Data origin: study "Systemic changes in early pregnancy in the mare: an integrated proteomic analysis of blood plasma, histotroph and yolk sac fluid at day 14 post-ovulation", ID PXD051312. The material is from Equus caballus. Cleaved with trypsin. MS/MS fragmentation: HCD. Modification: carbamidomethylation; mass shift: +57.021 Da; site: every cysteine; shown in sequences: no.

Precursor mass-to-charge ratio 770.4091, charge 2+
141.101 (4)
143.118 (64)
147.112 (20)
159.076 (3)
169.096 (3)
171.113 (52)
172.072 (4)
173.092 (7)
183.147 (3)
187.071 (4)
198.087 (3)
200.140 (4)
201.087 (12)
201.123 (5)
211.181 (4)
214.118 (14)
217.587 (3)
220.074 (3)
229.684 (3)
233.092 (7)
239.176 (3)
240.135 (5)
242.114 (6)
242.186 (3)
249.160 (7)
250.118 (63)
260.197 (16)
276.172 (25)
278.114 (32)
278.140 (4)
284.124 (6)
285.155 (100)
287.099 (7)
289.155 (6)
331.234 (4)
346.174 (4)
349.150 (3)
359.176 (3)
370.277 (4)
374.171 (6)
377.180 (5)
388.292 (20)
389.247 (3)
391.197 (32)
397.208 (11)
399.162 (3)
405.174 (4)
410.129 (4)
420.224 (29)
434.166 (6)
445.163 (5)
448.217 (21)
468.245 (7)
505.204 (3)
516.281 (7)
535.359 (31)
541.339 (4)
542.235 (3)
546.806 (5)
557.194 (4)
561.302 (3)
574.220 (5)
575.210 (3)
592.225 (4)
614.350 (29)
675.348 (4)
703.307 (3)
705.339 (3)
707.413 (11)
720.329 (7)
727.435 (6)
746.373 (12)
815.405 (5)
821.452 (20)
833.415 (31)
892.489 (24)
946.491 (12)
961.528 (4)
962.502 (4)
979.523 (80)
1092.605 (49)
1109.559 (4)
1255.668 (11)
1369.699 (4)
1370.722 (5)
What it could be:
1. AVNYLSANGDFKIK | confident, 99%
Modifications: none | Chemical formula: C70H110N18O21 | Monoisotopic mass: 1538.8093 Da | Mass error: -3.7 ppm | Explained intensity: 74% | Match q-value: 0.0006 | Observed mass: 1538.804 Da | Specificity: one end was not made by the enzyme | Residues whose order the peaks leave open: A1-V2, G9-D10
Identified fragments: 143.118 -> a_2 | 147.112 -> y_1 | 159.076 -> int SA | 171.113 -> b_2 | 172.072 -> int NG | 201.123 -> int LS | 214.118 -> int VN | 242.186 -> y_2-H2O | 250.118 -> int NY-CO | 260.197 -> y_2 | 276.172 -> int FK | 278.114 -> int NY | 285.155 -> b_3 | 287.099 -> int NGD | 377.180 -> int VNY | 388.292 -> y_3 | 391.197 -> int NYL | 420.224 -> a_4 | 434.166 -> int NGDF | 448.217 -> b_4 | 535.359 -> y_4 | 546.806 -> y_10^2 | 561.302 -> b_5 | 707.413 -> y_6 | 815.405 -> b_8-H2O | 821.452 -> y_7 | 833.415 -> b_8 | 892.489 -> y_8 | 962.502 -> y_9-NH3 | 979.523 -> y_9 | 1092.605 -> y_10 | 1255.668 -> y_11 | 1369.699 -> y_12